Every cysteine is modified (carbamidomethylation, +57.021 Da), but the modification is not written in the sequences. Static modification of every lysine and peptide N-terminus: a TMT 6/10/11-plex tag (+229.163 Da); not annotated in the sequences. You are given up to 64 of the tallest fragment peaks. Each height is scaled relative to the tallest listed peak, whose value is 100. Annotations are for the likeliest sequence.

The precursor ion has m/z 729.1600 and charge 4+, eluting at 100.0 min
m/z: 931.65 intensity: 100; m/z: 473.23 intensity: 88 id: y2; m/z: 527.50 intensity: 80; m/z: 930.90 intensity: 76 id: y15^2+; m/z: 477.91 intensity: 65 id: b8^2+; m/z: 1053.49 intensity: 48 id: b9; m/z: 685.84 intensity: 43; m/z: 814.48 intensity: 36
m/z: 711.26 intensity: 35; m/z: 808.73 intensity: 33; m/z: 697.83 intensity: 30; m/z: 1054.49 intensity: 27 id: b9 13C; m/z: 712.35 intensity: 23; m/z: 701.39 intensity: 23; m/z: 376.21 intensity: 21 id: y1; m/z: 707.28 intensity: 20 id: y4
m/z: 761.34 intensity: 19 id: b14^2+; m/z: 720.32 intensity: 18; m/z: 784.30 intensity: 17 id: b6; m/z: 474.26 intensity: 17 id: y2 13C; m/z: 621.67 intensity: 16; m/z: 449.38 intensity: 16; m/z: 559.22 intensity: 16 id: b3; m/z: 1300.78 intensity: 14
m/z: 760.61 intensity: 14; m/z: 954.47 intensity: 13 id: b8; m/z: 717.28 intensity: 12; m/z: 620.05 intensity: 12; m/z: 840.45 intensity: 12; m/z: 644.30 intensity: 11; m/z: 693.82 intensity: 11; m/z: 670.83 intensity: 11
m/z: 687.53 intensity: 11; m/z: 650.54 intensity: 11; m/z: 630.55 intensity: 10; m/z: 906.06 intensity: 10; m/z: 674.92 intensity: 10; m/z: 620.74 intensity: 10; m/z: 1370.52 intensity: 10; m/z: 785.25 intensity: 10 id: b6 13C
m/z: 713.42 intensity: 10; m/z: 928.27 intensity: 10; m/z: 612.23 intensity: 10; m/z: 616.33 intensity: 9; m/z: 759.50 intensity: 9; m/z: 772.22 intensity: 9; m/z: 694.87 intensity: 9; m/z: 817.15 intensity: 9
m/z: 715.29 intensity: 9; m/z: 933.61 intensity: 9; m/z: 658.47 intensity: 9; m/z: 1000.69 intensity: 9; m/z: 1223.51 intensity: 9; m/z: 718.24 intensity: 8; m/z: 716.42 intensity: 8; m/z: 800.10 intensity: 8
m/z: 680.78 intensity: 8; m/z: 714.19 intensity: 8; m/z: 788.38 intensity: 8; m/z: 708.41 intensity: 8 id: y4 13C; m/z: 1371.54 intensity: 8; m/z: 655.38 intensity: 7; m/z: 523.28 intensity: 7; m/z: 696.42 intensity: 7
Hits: {"MVVPGALGVPADLAPVDVEFSFPK": "probable"}
Formula: C131[13C]8H219N27[15N]2O36S; Calculated mass: 2912.6127 Da; Error: -0.6 ppm; Bond coverage: 8 of 23; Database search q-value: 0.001

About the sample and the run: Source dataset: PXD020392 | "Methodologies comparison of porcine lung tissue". The origin of the sample is Sus scrofa domesticus. The sample: material: lung tissue; tmt mix: control and hydrogen sulfide inhalation lung samples; fraction: fraction 4. Digest: trypsin. MS instrument: Orbitrap Fusion Lumos | fragmentation: CID. Expect fragment mass errors of up to 0.5 m/z.